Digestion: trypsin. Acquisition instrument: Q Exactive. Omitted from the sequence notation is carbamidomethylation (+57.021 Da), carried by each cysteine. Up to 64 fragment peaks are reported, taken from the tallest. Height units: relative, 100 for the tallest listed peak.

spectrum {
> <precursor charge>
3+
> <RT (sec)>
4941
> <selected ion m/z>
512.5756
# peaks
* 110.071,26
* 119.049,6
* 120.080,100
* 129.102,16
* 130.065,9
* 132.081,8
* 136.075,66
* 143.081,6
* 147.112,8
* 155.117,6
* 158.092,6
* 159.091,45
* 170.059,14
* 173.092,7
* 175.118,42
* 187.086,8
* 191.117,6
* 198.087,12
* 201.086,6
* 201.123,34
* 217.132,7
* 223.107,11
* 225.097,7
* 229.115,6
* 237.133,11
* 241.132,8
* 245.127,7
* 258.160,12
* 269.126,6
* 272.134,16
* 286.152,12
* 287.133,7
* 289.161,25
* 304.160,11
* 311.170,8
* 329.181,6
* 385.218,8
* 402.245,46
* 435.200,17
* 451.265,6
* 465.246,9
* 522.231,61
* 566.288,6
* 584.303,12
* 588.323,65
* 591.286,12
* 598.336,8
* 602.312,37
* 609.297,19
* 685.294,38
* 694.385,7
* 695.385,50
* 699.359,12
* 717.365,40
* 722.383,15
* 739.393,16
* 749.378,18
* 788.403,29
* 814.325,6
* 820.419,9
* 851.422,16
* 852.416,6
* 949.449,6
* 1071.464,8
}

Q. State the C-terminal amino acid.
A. R, arginine.

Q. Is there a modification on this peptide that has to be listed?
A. No modification to report.

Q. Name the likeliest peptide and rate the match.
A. DIVHSGLEYSMER
Match probability: 99%

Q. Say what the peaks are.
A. Y immonium 136.075, y4 522.231, y1 175.118, y5 685.294, a2 201.123, H immonium 110.071, b6 609.297, y3 435.200, b8 851.422, b7 722.383, y2-H2O 286.152, b6-H2O 591.286, y2 304.160, b4 465.246, y9 1071.464, a7 694.385, y2-NH3 287.133, y1-NH3 158.092, b2 229.115

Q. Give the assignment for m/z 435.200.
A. m/z 435.200 is y3: the last 3 residues (MER), charge 1+.

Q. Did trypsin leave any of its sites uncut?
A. It has none.

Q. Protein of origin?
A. glutamate dehydrogenase [NAD(P)(+)] (MEDL_31120, A0A8S3SAR2), residues 502 to 514.